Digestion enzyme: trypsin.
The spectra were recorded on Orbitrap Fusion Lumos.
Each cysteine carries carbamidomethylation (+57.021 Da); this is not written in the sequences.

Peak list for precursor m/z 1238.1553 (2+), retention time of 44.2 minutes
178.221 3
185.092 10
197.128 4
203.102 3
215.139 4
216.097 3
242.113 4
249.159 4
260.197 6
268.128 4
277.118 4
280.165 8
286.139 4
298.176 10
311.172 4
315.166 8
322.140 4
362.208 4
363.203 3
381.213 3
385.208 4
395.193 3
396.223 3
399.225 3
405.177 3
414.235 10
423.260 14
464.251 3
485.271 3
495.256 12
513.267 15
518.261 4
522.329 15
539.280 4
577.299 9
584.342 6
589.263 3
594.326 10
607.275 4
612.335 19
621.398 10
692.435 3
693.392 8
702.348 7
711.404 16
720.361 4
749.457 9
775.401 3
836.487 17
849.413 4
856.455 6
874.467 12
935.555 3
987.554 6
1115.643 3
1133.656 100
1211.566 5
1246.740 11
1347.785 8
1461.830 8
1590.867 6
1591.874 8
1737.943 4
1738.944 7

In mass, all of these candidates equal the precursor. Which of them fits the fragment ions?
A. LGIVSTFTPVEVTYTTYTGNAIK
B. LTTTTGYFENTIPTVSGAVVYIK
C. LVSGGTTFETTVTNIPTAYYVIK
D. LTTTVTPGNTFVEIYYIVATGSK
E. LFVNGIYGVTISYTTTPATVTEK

Best fit: B
In terms of matched b and y ions, the counts are 1 for A, 15 for B, 3 for C, 2 for D and 0 for E.

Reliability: high, 99%
Assignments:
185.092,int TT-H2O
197.128,b2-H2O
203.102,int TT
215.139,b2
216.097,int NT
260.197,y2
277.118,int FE
298.176,b3-H2O
315.166,int VSGA
322.140,int TGY
362.208,int VVY
385.208,int PTVS
399.225,b4-H2O
423.260,y3
513.267,int PTVSGA
522.329,y4
621.398,y5
692.435,y6
720.361,b7-H2O
749.457,y7
836.487,y8
935.555,y9
1115.643,y11-H2O
1133.656,y11
1211.566,b11-H2O
1246.740,y12
1347.785,y13
1461.830,y14
1590.867,y15
1591.874,y15 iso1
1737.943,y16
1738.944,y16 iso1